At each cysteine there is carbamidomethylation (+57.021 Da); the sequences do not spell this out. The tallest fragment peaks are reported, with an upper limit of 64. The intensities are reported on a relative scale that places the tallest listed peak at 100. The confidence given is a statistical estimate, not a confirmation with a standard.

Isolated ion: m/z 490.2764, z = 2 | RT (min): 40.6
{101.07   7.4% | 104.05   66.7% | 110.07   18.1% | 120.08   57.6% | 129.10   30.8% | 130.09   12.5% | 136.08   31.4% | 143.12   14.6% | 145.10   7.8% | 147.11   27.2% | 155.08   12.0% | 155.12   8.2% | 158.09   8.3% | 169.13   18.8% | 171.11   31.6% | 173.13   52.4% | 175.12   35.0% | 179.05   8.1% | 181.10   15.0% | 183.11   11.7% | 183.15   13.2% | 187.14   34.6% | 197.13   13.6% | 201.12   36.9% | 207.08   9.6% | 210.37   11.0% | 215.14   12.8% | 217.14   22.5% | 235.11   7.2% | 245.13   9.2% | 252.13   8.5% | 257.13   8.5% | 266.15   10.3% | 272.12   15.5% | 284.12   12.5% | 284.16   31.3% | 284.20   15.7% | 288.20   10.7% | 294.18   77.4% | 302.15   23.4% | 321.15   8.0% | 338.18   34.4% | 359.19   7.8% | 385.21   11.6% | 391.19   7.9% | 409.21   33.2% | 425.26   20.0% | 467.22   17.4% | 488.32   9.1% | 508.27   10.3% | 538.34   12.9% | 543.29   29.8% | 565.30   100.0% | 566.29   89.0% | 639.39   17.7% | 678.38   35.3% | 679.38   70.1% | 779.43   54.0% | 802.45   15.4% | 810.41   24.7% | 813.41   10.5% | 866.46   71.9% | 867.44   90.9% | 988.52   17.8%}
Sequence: ISTIGVDFK
Confidence: 70%
Other possibilities: LSTIGVDFK [25%]
Leucine and isoleucine cannot be told apart here.
Precursor neutral mass: 978.538 Da
Ions assigned, assuming the first:
m/z 147.11: y1
m/z 294.18: y2
m/z 409.21: y3
m/z 508.27: y4
m/z 565.30: y5
m/z 678.38: y6
m/z 779.43: y7
m/z 866.46: y8
m/z 201.12: b2
m/z 129.10: y1-18
m/z 130.09: y1-17
m/z 391.19: y3-18
m/z 183.11: b2-18
m/z 284.16: b3-18
m/z 173.13: a2
m/z 272.12: int(GVD)
m/z 359.19: int(STIG)
m/z 385.21: int(IGVD)
m/z 120.08: imm. F

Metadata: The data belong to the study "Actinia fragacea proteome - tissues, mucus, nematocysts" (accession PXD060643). The sample originates from Actinia fragacea. Sample details: extract: SDT buffer protein extract, trypsin digest. The digestion used trypsin. Mass spectrometer: Q Exactive HF. Fragmentation method: HCD.